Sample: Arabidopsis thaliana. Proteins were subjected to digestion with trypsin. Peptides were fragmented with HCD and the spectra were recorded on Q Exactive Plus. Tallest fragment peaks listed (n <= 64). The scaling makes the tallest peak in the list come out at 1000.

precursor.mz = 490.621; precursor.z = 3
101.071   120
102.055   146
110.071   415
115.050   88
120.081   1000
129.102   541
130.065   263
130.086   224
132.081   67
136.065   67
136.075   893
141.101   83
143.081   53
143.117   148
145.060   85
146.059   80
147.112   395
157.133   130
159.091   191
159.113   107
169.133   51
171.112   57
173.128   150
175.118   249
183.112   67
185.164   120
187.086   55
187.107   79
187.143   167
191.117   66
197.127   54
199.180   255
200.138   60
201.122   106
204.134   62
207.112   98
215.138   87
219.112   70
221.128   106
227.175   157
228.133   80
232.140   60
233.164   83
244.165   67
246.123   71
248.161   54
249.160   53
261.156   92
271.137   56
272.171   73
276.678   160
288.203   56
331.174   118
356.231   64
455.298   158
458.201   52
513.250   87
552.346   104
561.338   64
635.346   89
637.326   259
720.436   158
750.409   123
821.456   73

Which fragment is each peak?
120.081 imm F
129.102 y1-H2O
147.112 y1
637.326 y5
130.086 y1-NH3
276.678 b4^2
455.298 b3
720.436 b6
750.409 y6
101.071 imm Q
552.346 b4
821.456 y7
356.231 b2
248.161 y2

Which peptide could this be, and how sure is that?
LK[GG]VPPALNQFTK (prob. 99%)

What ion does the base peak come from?
m/z 120.081 is due to imm F, that is, the immonium ion of phenylalanine.

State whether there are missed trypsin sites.
No.

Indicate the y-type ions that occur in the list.
y1, y2, y5, y6 and y7.